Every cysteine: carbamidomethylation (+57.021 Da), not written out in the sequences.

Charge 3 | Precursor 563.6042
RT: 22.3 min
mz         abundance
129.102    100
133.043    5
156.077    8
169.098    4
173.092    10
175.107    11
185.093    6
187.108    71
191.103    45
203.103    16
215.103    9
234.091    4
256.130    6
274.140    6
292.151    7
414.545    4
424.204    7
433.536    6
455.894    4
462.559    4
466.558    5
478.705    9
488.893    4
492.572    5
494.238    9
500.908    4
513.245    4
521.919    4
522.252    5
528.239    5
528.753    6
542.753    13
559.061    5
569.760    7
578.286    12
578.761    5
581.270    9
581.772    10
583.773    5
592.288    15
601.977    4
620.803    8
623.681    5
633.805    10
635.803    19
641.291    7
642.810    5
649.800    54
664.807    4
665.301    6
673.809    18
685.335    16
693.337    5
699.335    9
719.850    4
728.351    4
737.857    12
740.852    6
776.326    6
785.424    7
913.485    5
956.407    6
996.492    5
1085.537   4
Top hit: DVKCTGDQTRHVTTA (99%)
Modifications: only the fixed ones
Chemical formula: C67H113N23O26S
Error: -2.4 ppm
Backbone bonds with an ion: 9 of 14
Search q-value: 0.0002
From protein: DNA-directed RNA polymerase II subunit RPB3 (LOC113504974, A0A7E5WR91)
Position in protein: 104-118
Precursor neutral mass: 1687.791 Da
Order not shown by the fragments: D1-V2, C4-T5, G6-D7, T9-R10, T14-A15
Explained peaks: Imm-C(cam) 133.043 | y2-H2O 173.092 | internal TT-CO 175.107 | internal TT-H2O 185.093 | a2 187.108 | y2 191.103 | internal TT 203.103 | b2 215.103 | y3-H2O 274.140 | y3 292.151 | b10 2+ 581.270 | b10 2+ 13C 581.772 | b11-NH3 2+ 641.291 | b11 2+ 649.800 | y12-H2O 2+ 664.807 | y12-NH3 2+ 665.301 | y12 2+ 673.809 | b12 2+ 699.335 | y13 2+ 737.857 | b13-H2O 2+ 740.852 | b7 776.326 | y7 785.424 | y8 913.485 | y10 1085.537

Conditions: Derived from Trichoplusia ni. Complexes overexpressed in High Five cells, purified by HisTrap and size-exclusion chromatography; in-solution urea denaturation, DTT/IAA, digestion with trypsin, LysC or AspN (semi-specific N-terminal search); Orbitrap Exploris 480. The sample: strain: High Five cells; material: purified recombinant human UBR4/KCMF1/CALM1 complex with copurified insect proteins; extract: HisTrap affinity and size-exclusion purification. The enzyme used for digestion was Asp-N. How were the spectra acquired? On Orbitrap Exploris 480, using HCD.